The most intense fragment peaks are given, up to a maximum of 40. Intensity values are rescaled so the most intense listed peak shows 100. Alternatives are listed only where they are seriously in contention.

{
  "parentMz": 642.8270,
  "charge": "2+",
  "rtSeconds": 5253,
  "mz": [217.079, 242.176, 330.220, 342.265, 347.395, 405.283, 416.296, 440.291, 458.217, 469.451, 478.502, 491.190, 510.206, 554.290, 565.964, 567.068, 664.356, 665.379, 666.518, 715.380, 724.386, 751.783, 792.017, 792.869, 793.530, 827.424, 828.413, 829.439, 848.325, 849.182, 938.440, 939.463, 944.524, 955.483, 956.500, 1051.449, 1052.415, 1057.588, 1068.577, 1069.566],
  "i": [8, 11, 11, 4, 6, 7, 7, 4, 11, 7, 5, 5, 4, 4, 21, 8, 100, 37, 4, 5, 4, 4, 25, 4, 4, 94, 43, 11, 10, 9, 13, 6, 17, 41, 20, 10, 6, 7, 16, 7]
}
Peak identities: [(217.079, "b2"), (458.217, "b4"), (664.356, "y6"), (827.424, "y7"), (938.440, "b8"), (955.483, "y8"), (956.500, "y8 isotope"), (1068.577, "y9"), (1069.566, "y9 isotope")]
Interpretation: SEIQYPGYLSK, probability 99%
Molecular formula: C59H89N13O19 | Matched intensity: 50% | Bonds covered: 5 of 10 | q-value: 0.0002 | Residues whose order the peaks leave open: S1-E2, P6-Y8, L9-K11

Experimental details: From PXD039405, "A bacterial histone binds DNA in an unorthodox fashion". The sample: organism: Bdellovibrio bacteriovorus; material: cells; extract: sucrose gradient top fraction (soluble cytosolic proteins); method: LTQ Orbitrap Velos, CID, 120 min stepped gradient. The peptides result from digestion with trypsin. Ions fragmented via CID.